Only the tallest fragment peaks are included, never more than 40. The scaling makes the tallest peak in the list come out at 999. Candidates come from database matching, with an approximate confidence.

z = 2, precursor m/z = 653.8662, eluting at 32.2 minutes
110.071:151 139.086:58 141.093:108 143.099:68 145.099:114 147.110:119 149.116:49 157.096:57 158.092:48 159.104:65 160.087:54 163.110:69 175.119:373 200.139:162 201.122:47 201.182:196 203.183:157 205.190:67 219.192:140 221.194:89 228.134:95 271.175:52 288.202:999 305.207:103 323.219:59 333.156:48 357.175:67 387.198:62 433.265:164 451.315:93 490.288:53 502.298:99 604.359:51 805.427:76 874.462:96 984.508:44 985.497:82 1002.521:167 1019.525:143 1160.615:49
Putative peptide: (+304.21)-QGLSDVDLR
Confidence: 99%
Other possibilities: nothing close
Modified residues: an iTRAQ 8-plex tag on the N-terminus; Elemental formula: C48[13C]7H95N16[15N]O19; Calculated monoisotopic mass: 1305.7195 Da; Precursor error: -1.3 ppm; From protein: Metalloendopeptidase (C7M84_021846, A0A423S926); Protein's organism: Penaeus vannamei
Labelled peaks: 175.12 y_1 | 288.20 y_2 | 502.30 y_4 | 874.46 y_8 | 433.27 b_1 | 490.29 b_2 | 805.43 b_5 | 1019.53 b_7 | 158.09 y_1-NH3 | 271.18 y_2-NH3 | 1002.52 b_7-NH3 | 201.12 LS internal

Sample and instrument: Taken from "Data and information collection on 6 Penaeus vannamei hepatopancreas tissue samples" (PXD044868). The origin of the sample is Penaeus vannamei. Sample conditions: material: hepatopancreas; treatment: white spot syndrome virus infection; time: 12 h post infection. Proteins were subjected to digestion with trypsin. Measured on Q Exactive HF.